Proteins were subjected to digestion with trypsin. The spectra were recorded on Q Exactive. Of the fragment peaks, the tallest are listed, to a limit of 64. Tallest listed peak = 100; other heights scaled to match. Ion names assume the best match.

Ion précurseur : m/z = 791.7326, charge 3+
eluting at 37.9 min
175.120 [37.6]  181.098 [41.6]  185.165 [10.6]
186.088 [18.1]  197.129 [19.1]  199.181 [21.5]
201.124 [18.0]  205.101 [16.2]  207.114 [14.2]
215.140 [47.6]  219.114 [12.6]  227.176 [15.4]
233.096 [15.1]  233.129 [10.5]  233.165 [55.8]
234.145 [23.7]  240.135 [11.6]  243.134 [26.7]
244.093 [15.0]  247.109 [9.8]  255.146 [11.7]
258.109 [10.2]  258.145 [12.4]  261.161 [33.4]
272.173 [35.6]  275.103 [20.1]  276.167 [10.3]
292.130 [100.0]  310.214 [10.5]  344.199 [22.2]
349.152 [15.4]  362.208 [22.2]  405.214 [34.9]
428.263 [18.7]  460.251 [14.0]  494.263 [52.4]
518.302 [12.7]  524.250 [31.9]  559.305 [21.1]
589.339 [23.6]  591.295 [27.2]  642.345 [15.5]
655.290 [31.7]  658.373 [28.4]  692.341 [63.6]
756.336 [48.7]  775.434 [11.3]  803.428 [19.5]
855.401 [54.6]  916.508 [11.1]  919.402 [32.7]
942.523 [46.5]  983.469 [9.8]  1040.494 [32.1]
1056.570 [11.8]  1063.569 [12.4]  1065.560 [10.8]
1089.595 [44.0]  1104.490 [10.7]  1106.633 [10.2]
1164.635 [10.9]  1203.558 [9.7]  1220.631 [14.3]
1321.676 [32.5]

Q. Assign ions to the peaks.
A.
mz,ion
175.12,y1
276.17,y2
524.25,y4
655.29,y5
756.34,y6
919.40,y7
1104.49,y9
292.13,b2
405.21,b3
518.30,b4
775.43,b6
1106.63,b9
460.25,y4-CH4SO
591.30,y5-CH4SO
692.34,y6-CH4SO
983.47,y8-CH4SO
855.40,y14-H2O++
275.10,b2-NH3
1089.60,b9-NH3
1040.49,b17-H2O++
349.15,internal YGQ

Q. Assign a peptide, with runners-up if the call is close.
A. YQIIKELFAYGQYTMTM[+15.9949]TR (highly likely, 85%)

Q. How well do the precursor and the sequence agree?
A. The calculated m/z equals 791.7254; accordingly, the error equals +9.0 ppm.

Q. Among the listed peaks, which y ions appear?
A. y1, y2, y4, y5, y6, y7 and y9.

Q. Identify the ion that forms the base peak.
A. The peak at m/z 292.130 belongs to b2, i.e. the first 2 residues (YQ), charge 1+.